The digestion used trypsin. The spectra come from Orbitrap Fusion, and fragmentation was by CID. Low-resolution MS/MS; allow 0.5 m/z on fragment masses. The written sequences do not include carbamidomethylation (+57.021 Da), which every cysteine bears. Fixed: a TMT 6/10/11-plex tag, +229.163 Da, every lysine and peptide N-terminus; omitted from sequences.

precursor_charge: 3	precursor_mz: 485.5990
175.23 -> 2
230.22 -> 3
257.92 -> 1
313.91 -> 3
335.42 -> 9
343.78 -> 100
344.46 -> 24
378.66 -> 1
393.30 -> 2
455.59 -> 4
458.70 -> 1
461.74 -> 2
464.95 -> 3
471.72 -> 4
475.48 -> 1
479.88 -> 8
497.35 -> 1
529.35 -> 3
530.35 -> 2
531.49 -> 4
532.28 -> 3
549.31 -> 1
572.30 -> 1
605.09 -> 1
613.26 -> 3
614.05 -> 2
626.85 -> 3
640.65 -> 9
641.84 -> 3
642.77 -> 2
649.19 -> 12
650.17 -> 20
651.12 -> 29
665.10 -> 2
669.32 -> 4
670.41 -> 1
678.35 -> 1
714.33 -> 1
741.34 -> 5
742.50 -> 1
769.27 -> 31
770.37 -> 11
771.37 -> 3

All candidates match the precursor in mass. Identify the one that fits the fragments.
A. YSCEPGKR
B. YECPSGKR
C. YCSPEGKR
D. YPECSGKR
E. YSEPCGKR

Candidate A, YSCEPGKR. For the b and y ions, the match counts are 8 for A, 5 for B, 5 for C, 5 for D and 6 for E.

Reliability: very high
Explained peaks: 343.78 is y4(2+) | 769.27 is b4 | 640.65 is b7(2+) | 669.32 is y4-NH3 | 335.42 is y4-NH3(2+) | 670.41 is y4-NH3 M+1 | 770.37 is b4 M+1